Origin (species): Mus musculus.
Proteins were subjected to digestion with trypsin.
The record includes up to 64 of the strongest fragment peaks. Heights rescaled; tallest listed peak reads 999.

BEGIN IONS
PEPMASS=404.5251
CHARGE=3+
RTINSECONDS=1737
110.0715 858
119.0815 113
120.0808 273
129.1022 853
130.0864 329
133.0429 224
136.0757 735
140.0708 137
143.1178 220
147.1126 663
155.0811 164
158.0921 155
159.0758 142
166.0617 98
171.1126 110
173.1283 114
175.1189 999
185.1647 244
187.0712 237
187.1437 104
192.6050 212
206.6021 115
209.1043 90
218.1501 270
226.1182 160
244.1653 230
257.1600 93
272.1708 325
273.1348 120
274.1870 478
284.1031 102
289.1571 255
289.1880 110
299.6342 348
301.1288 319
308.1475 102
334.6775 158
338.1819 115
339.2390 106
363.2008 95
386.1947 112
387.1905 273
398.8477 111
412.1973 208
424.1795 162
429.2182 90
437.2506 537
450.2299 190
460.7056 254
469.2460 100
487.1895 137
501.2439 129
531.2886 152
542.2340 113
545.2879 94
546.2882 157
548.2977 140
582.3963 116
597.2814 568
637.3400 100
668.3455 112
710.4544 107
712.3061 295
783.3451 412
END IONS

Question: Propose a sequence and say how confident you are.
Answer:
1) KYHADC[Carbamidomethyl]YVR	near certain

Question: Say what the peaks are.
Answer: y1 (175.1189), y2 (274.1870), y3 (437.2506), y4 (597.2814), y5 (712.3061), y6 (783.3451), y7++ (460.7056), y8++ (542.2340), b5++ (308.1475), y1-NH3 (158.0921), y2-NH3 (257.1600), b3-NH3 (412.1973), b3-NH3++ (206.6021), b5-NH3++ (299.6342), precursor-NH3+++ (398.8477), internal-AD-CO (159.0758), internal-AD (187.0712), internal-HA (209.1043), internal-YH-CO (273.1348), internal-YH (301.1288), internal-YHAD (487.1895), immonium H (110.0715), immonium C(cam) (133.0429), immonium Y (136.0757)

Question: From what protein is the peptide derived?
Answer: 1-acyl-sn-glycerol-3-phosphate acyltransferase delta (Agpat4, Q8K4X7), residues 248 to 256.

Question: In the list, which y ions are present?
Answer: y1, y2, y3, y4, y5, y6, y7 and y8.

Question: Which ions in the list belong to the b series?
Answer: b5.

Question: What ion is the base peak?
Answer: m/z 175.1189: y1, the last residue (R), charge 1+.